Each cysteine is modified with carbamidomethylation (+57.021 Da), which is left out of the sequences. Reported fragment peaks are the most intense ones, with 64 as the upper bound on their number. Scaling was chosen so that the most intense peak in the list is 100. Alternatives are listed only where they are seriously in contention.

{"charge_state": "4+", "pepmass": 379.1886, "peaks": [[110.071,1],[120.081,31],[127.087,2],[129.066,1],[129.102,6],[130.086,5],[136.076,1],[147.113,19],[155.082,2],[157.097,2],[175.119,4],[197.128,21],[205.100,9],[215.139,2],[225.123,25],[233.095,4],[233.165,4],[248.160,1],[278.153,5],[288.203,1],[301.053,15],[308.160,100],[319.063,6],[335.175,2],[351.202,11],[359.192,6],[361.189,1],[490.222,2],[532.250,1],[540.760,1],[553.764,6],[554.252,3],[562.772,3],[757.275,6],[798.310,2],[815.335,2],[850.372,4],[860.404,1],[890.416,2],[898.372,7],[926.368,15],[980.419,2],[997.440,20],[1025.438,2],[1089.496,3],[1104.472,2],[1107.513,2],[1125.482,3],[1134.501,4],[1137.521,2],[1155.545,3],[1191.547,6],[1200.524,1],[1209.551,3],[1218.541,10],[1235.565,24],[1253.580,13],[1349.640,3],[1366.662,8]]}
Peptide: FLEQQNQVLQTK with a calcium ion in place of two protons (+37.947 Da) (unlocalised), good
Observed mass: 1512.725 Da
Peak assignments:
m/z 147.113: y1
m/z 248.160: y2
m/z 1253.580: y10
m/z 1366.662: y11
m/z 798.310: b6
m/z 926.368: b7
m/z 1025.438: b8
m/z 129.102: y1-18
m/z 130.086: y1-17
m/z 359.192: y3-17
m/z 1235.565: y10-18
m/z 233.165: a2
m/z 898.372: a7
m/z 997.440: a8
m/z 120.081: imm F

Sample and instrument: The material is from Homo sapiens. Sample details: strain: Jurkat T cells with Raji B cells; material: cell lysate; extract: Strep-Tactin affinity purification of PD-1 complexes. Enzyme: trypsin. Spectra were acquired on Orbitrap Fusion Lumos. Charge deconvolution was applied to those fragments whose charge was readable.